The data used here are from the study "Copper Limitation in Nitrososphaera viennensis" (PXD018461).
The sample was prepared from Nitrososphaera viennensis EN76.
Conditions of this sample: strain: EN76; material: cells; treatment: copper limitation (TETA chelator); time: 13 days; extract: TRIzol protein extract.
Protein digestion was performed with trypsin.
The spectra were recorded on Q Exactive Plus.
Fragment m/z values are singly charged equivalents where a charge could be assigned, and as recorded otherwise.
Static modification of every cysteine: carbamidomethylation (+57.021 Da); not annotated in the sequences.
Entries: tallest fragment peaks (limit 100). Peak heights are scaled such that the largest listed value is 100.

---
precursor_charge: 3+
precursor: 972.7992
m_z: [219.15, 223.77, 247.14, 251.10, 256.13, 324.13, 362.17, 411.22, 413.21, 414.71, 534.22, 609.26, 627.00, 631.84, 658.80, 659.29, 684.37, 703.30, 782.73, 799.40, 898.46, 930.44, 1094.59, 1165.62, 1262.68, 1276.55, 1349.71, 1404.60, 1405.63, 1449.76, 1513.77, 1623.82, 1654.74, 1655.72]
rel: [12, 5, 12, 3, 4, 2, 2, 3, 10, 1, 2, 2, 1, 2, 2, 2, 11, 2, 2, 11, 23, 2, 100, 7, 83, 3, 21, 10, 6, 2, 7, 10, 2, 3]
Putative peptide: VFDGDKGPNTGGMGAYSPAPVVDSALHEK
Reliability: 99%
Competing matches: -
Molecular formula: C127H194N34O43S
Mass error: -0.1 ppm
Bonds covered: 14 of 28
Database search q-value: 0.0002
Order not shown by the fragments: V1-F2, G4-D5, K6-N9, T10-M13, G14-A15, P20-V21, S24-L26, H27-K29
Annotation: y10 1094.59; y12 1262.68; y8 898.46; y13 1349.71; a2 219.15; b2 247.14; y6 684.37; y7 799.40; y16-NH3 1623.82; y3 413.21; b15 1404.60; y11 1165.62; internal-SPA 256.13; b13 1276.55; internal-PVVD 411.22; internal-YS 251.10; b5 534.22; b17 1654.74; b3 362.17; y12++ 631.84; b9 930.44